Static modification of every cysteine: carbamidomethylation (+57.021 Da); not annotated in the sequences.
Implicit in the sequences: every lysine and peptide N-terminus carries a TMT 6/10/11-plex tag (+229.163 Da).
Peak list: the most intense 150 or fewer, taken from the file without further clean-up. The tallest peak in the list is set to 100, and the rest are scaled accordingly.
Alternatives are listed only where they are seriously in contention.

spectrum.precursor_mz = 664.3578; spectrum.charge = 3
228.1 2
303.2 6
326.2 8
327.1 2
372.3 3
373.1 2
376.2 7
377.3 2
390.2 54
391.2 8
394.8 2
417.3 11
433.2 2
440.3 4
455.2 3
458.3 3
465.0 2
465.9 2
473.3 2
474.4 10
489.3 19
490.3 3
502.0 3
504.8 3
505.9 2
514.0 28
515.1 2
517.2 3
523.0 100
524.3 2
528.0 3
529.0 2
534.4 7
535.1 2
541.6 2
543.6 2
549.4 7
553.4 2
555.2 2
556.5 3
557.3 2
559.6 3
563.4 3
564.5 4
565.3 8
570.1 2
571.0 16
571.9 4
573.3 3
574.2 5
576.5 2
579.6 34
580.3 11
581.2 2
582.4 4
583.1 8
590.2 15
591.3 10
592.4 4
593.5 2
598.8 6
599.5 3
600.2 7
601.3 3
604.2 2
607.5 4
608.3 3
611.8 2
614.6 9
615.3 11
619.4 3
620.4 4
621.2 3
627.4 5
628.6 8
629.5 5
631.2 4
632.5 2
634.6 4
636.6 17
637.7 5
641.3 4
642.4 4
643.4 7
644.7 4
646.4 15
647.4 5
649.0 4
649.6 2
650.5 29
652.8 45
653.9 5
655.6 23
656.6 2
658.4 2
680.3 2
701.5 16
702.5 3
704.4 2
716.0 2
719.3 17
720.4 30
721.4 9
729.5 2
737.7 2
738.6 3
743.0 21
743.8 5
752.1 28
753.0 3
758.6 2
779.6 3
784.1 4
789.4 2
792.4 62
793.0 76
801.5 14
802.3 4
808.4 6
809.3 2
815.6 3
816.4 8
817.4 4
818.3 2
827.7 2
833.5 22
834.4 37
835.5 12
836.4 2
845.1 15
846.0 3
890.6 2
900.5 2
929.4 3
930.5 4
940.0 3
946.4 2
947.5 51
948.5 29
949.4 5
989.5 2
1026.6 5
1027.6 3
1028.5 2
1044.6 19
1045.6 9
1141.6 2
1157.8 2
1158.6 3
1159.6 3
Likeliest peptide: ITFEINPLDETVSQR
Estimated probability: 0.99
Elemental formula: C85[13C]4H144N21[15N]O29
Theoretical neutral mass: 1990.0574 Da
Matched intensity: 49%
Cleavages seen: 9 of 14
Explained peaks:
303.2,y2
390.2,y3
489.3,y4
590.2,y5
719.3,y6
834.4,y7
474.4,y8 2+
1158.6,y10
720.4,b4
833.5,b5
752.1,b11 2+
801.5,b12 2+
845.1,b13 2+
743.0,b11-H2O 2+
792.4,b12-H2O 2+
563.4,a3
514.0,b7-H2O 2+ or y9-H2O 2+
523.0,y9 2+ or b7 2+
579.6,b8 2+ or y10 2+
636.6,y11 2+ or b9 2+
947.5,b6 or y8
1044.6,b7 or y9
391.2,y3 isotope
490.3,y4 isotope
721.4,b4 isotope
835.5,y7 isotope
1159.6,y10 isotope

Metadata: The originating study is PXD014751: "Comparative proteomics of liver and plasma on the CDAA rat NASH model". The specimen is from Rattus norvegicus. Rats were fed a choline-deficient L-amino acid-defined (CDAA) diet with cholesterol to induce NASH or a choline-supplemented (CSAA) control diet, and liver and plasma were profiled by TMT proteomics at 12 weeks to find fibrosis-predictive plasma biomarkers. Healthy and diseased animals were distributed equally across TMT plexes, and the results were integrated with liver RNA-Seq and histology. Conditions of this sample: strain: Han Wistar (RjHan:WI); time: 12 weeks on diet; diet: CDAA and CSAA animals mixed in one TMT plex. The sample was digested using trypsin. Fragmentation was carried out by CID, with Orbitrap Fusion Lumos as the instrument. MS2 resolution: low (0.5 m/z tolerance).